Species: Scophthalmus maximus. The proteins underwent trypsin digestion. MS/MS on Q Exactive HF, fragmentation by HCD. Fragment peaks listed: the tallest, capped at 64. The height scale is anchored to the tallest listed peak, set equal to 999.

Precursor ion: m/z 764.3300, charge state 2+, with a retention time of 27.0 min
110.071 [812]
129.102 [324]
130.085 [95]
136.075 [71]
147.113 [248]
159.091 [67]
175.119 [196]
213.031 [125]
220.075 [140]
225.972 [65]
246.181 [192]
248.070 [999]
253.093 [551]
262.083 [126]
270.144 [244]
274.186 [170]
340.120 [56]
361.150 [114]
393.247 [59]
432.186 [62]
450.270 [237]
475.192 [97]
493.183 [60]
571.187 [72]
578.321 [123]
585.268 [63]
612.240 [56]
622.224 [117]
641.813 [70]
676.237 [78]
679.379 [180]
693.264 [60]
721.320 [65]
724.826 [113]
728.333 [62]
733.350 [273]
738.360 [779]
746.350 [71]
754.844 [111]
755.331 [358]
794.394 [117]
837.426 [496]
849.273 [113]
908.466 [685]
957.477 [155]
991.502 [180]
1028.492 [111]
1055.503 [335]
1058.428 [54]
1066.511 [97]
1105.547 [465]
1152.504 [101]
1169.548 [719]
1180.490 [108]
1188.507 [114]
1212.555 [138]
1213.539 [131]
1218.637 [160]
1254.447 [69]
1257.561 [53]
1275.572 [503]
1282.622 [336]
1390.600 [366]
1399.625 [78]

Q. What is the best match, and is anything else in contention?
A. {"HDSC[+57.0215]AYDYLEVR": "very high, 99%"}

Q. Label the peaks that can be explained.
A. 110.071 imm. H; 136.075 imm. Y; 175.119 y1; 253.093 b2; 274.186 y2; 340.120 b3; 571.187 b5; 679.379 y5; 755.331 prec-H2O++; 794.394 y6; 849.273 b7; 957.477 y7; 1028.492 y8; 1257.561 y10-H2O; 1275.572 y10; 1390.600 y11

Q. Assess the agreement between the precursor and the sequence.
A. Calculation gives m/z 764.3303, hence an error of -0.4 ppm.

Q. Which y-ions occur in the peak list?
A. y1, y2, y5, y6, y7, y8, y10 and y11.

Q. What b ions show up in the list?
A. b2, b3, b5 and b7.